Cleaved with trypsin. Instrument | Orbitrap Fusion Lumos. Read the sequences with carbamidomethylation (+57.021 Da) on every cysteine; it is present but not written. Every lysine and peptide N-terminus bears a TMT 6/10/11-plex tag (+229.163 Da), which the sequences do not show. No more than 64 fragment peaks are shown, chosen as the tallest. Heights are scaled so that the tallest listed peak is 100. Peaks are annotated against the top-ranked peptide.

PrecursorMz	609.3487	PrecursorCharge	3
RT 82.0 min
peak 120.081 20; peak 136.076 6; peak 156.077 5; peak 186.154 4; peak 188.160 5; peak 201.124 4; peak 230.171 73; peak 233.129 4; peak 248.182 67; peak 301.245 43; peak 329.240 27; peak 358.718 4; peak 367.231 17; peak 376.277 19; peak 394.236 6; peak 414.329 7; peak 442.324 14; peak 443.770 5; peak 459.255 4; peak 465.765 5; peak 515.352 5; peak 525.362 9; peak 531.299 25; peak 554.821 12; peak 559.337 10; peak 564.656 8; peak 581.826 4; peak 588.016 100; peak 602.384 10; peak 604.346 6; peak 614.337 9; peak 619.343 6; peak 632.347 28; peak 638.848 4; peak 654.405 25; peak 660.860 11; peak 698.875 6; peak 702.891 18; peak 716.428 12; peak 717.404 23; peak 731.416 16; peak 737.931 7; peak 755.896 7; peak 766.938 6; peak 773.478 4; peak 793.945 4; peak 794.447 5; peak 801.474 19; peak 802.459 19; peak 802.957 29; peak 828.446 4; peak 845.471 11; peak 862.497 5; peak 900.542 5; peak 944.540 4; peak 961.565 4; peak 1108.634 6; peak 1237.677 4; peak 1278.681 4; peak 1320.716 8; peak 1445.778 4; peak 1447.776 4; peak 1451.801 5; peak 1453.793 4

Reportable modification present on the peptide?
Yes, record oxidation on M3.

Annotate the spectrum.
588.016: parent-64(3+), 230.171: tag ion, 301.245: a1, 329.240: b1, 654.405: b4-64, 120.081: immonium F, 376.277: y1, 801.474: b5-64, 367.231: y4(2+), 442.324: b2, 554.821: y7(2+), 716.428: y4-17, 845.471: y5-17, 602.384: y3-17, 525.362: b3-64, 1320.716: y9-64, 414.329: a2, 619.343: y8(2+), 1108.634: y7, 900.542: b6-64, 862.497: y5, 515.352: y2-17, 961.565: y6, 1237.677: y8, 944.540: y6-17, 358.718: y4-17(2+)

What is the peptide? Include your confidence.
VLM(ox)EFVENSRK - confident